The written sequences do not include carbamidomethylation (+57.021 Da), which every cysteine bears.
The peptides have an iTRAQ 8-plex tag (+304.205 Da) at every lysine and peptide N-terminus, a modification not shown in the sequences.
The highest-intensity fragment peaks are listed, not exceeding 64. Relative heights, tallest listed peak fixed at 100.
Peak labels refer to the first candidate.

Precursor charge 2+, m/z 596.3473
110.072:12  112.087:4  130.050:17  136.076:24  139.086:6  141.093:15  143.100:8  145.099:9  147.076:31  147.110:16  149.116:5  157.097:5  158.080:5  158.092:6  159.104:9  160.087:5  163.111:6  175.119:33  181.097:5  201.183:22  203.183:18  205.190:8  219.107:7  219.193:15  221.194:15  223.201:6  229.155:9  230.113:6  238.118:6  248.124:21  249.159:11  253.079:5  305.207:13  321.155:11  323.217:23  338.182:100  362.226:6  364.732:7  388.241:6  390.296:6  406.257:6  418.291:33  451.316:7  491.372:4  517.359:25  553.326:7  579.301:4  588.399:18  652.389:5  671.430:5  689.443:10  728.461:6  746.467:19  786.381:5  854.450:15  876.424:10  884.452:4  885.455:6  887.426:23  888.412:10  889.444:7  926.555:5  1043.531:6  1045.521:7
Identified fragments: 147.076 y1, 248.124 y2, 418.291 b1, 517.359 b2, 588.399 b3, 689.443 b4, 746.467 b5, 130.050 y1-NH3, 230.113 y2-H2O, 671.430 b4-H2O, 728.461 b5-H2O, 926.555 b7-H2O, 390.296 a1
ID: LVATGPTTQ, confident, 99%
PTMs: only the fixed ones; Formula: C45[13C]7H90N13[15N]O17; Precursor error: -1.1 ppm; Explained intensity: 25%; Backbone bonds with an ion: 7 of 8; Observed mass: 1190.680 Da; Termini: one end was not made by the enzyme

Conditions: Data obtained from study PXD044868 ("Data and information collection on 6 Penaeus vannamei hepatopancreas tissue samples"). Sample: Penaeus vannamei. Experimental condition: material: hepatopancreas; treatment: white spot syndrome virus infection; time: 12 h post infection. Enzyme used for proteolysis: trypsin. Instrument used: Q Exactive HF.